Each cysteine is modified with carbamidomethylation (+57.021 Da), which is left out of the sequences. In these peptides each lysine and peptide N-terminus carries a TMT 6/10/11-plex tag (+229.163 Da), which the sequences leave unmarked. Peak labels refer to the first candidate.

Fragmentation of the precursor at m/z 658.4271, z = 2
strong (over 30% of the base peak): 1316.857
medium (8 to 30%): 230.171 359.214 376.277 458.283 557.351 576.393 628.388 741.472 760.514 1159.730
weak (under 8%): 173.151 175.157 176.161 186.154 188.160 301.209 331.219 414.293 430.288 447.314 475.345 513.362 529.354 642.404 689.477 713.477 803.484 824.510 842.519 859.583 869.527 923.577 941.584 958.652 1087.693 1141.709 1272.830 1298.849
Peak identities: 230.171 tag ion; 301.209 b1; 376.277 y1; 414.293 b2; 430.288 y2-NH3; 447.314 y2; 513.362 b3; 642.404 b4; 803.484 y5; 869.527 b6
Putative IDs:
  ALVENLAK (85%)
Monoisotopic mass: 1314.8277 Da; Mass error: +9.1 ppm; Share of listed intensity explained: 15%; Bond coverage: 6 of 7; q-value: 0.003; From protein: Phasin (phaP1, Q0KBV4); Cleavage: one end was not made by the enzyme; Order not fixed by the main ion series: N5-L6

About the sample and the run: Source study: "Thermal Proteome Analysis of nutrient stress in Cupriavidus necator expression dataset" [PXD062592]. In terms of species, the sample is from Cupriavidus necator H16. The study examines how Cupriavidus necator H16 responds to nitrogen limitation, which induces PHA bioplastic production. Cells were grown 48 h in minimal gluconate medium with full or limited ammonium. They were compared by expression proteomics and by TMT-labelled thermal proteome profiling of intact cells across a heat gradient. Sample conditions: strain: H16; material: cells. The protein sample was treated with trypsin for digestion. MS instrument: Q Exactive. Fragment m/z values are singly charged equivalents where a charge could be assigned, and as recorded otherwise.